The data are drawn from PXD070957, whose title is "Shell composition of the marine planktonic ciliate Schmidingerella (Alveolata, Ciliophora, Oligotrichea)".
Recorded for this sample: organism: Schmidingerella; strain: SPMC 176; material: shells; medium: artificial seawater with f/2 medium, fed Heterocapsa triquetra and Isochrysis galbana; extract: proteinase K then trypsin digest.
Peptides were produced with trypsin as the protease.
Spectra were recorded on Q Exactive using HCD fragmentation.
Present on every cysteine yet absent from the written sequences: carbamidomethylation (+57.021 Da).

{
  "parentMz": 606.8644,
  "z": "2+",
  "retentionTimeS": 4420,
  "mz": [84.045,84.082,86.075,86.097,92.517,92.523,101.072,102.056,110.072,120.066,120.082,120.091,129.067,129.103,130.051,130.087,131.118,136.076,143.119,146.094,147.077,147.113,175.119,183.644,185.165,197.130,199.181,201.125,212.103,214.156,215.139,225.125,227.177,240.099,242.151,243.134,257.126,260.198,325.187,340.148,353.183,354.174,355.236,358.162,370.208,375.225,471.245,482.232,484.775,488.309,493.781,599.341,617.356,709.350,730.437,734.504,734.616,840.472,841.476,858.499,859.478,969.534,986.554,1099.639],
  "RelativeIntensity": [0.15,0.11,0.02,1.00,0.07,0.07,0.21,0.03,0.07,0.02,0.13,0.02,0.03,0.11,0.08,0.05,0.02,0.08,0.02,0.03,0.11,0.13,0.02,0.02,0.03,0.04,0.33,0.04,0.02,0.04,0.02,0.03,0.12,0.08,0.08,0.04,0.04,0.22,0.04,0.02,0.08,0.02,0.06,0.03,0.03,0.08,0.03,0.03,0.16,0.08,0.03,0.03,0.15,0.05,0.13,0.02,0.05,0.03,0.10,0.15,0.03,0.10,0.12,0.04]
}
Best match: ILQQIELDLK
Confidence: toss-up
Alternative assignments: ILQQLEIDLK, toss-up
I/L variants: identical fragment masses.
Precursor neutral mass: 1211.714 Da
Peak labels (top candidate): {"immonium E-H2O": 84.05, "immonium K-NH3": 84.08, "immonium L/I": 86.10, "immonium Q": 101.07, "immonium E": 102.06, "y1-H2O": 129.10, "y1-NH3": 130.09, "y1": 147.11, "a2": 199.18, "internal LQ-CO": 214.16, "internal IE-CO": 215.14, "internal IE-H2O": 225.13, "b2": 227.18, "internal LQ": 242.15, "internal IE": 243.13, "internal QQ": 257.13, "y2": 260.20, "b3": 355.24, "internal ELD": 358.16, "internal LQQ": 370.21, "y3": 375.23, "internal IELD": 471.25, "y8-H2O^2": 484.78, "y4": 488.31, "y8^2": 493.78, "y5-H2O": 599.34, "y5": 617.36, "y6": 730.44, "y7-NH3": 841.48, "y7": 858.50, "y8-NH3": 969.53, "y8": 986.55, "y9": 1099.64}